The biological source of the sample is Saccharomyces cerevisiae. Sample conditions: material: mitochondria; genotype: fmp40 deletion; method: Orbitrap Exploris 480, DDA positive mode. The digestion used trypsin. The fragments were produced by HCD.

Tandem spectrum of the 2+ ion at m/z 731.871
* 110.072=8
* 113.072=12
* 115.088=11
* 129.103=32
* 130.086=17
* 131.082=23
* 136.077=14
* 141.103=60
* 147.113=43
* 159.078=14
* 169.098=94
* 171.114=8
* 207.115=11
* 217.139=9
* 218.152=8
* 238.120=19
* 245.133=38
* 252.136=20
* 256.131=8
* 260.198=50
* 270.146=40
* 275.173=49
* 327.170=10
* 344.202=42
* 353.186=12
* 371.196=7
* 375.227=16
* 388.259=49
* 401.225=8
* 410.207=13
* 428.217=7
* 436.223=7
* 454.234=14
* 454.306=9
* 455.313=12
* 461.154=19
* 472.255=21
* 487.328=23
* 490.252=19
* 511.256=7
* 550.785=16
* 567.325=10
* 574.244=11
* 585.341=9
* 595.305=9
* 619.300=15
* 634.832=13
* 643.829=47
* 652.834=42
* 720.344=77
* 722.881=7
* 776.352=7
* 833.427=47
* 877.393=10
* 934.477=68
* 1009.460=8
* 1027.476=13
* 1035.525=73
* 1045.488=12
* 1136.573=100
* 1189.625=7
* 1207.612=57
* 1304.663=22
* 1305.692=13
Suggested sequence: GTPATTTITEDDIK
Reliability: high, 99%
Not ruled out: none found
Molecular formula: C61H103N15O26 | Theoretical neutral mass: 1461.7199 Da | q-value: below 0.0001 | Neutral mass: 1461.727 Da | Residues the ladder does not order: G1-T2
Fragment assignments:
* 110.072=8 "unassigned"
* 113.072=12 "unassigned"
* 115.088=11 "unassigned"
* 129.103=32 "y1-H2O"
* 130.086=17 "y1-NH3"
* 131.082=23 "a2"
* 136.077=14 "unassigned"
* 141.103=60 "internal PA-CO"
* 147.113=43 "y1"
* 159.078=14 "b2"
* 169.098=94 "internal PA"
* 171.114=8 "unassigned"
* 207.115=11 "unassigned"
* 217.139=9 "unassigned"
* 218.152=8 "unassigned"
* 238.120=19 "b3-H2O"
* 245.133=38 "unassigned"
* 252.136=20 "internal TPA-H2O"
* 256.131=8 "b3"
* 260.198=50 "y2"
* 270.146=40 "internal TPA"
* 275.173=49 "unassigned"
* 327.170=10 "b4"
* 344.202=42 "unassigned"
* 353.186=12 "unassigned"
* 371.196=7 "internal TPAT"
* 375.227=16 "y3"
* 388.259=49 "unassigned"
* 401.225=8 "unassigned"
* 410.207=13 "b5-H2O"
* 428.217=7 "b5"
* 436.223=7 "unassigned"
* 454.234=14 "unassigned"
* 454.306=9 "unassigned"
* 455.313=12 "unassigned"
* 461.154=19 "internal TEDD"
* 472.255=21 "unassigned"
* 487.328=23 "unassigned"
* 490.252=19 "y4"
* 511.256=7 "b6-H2O"
* 550.785=16 "unassigned"
* 567.325=10 "unassigned"
* 574.244=11 "unassigned"
* 585.341=9 "unassigned"
* 595.305=9 "y11-H2O++"
* 619.300=15 "y5"
* 634.832=13 "unassigned"
* 643.829=47 "y12-H2O++"
* 652.834=42 "y12++"
* 720.344=77 "y6"
* 722.881=7 "unassigned"
* 776.352=7 "unassigned"
* 833.427=47 "y7"
* 877.393=10 "unassigned"
* 934.477=68 "y8"
* 1009.460=8 "unassigned"
* 1027.476=13 "unassigned"
* 1035.525=73 "y9"
* 1045.488=12 "unassigned"
* 1136.573=100 "y10"
* 1189.625=7 "unassigned"
* 1207.612=57 "y11"
* 1304.663=22 "y12"
* 1305.692=13 "unassigned"